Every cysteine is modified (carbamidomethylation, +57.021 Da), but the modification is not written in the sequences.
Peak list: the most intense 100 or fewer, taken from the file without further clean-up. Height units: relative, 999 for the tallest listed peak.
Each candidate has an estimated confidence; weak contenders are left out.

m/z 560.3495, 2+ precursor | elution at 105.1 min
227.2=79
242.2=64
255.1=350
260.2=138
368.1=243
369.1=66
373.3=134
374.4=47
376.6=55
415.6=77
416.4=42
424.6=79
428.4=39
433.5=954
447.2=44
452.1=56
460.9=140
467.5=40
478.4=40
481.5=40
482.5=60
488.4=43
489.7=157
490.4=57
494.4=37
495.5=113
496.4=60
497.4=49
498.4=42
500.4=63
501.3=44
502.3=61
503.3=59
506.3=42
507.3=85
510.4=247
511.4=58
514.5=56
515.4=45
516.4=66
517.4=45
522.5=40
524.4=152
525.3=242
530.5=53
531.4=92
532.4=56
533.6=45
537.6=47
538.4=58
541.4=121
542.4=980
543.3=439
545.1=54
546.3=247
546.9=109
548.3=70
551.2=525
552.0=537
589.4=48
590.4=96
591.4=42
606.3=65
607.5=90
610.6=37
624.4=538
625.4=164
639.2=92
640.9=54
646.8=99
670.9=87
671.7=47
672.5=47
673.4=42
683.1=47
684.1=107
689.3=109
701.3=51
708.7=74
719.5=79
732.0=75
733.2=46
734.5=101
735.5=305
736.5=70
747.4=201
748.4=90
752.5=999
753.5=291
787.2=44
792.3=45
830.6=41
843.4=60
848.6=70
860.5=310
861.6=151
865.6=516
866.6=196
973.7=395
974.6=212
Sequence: [Formyl]-LILQNHILK, probability 0.80; alternatively anything else, probability 0.20
Measured neutral mass: 1118.684 Da
Assigned peaks: [(260.2, "y_2"), (373.3, "y_3"), (510.4, "y_4"), (624.4, "y_5"), (752.5, "y_6"), (865.6, "y_7"), (433.5, "y_7 2+"), (255.1, "b_2"), (747.4, "b_6"), (860.5, "b_7"), (973.7, "b_8"), (734.5, "y_6-H2O"), (227.2, "a_2"), (551.2, "prec-H2O 2+"), (374.4, "y_3 isotope"), (511.4, "y_4 isotope"), (625.4, "y_5 isotope"), (748.4, "b_6 isotope"), (753.5, "y_6 isotope"), (861.6, "b_7 isotope"), (866.6, "y_7 isotope"), (974.6, "b_8 isotope")]

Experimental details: This sample is of Homo sapiens origin. Experimental condition: material: carotid atherosclerotic plaque tissue; clinical group: carotid atherosclerosis; method: SDS-PAGE in-gel tryptic digest, label-free LC-MS/MS; fraction: gel band 1. Enzyme: trypsin. The fragmentation method was CID. Fragments were measured at unit resolution, so match them within 0.5 m/z.